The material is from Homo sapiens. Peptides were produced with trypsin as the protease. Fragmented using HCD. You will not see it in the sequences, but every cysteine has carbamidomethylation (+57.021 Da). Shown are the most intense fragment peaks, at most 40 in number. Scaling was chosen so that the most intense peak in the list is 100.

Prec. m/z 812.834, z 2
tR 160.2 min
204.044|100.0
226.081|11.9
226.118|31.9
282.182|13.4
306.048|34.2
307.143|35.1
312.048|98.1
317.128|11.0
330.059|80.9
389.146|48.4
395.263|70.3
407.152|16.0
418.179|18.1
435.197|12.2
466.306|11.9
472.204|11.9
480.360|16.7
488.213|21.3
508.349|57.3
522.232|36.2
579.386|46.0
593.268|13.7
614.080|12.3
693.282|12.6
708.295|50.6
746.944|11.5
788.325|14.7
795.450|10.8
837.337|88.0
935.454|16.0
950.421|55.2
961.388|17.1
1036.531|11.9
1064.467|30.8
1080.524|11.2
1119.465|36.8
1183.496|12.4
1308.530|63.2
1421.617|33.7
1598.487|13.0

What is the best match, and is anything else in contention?
[Carbamyl]-CLDENLEDASQCK
Posterior probability: 0.99

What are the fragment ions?
307.14 y2, 435.20 y3, 522.23 y4, 593.27 y5, 708.30 y6, 837.34 y7, 950.42 y8, 1064.47 y9, 1308.53 y11, 1421.62 y12, 204.04 b1, 317.13 b2, 788.33 b6, 472.20 internal LDEN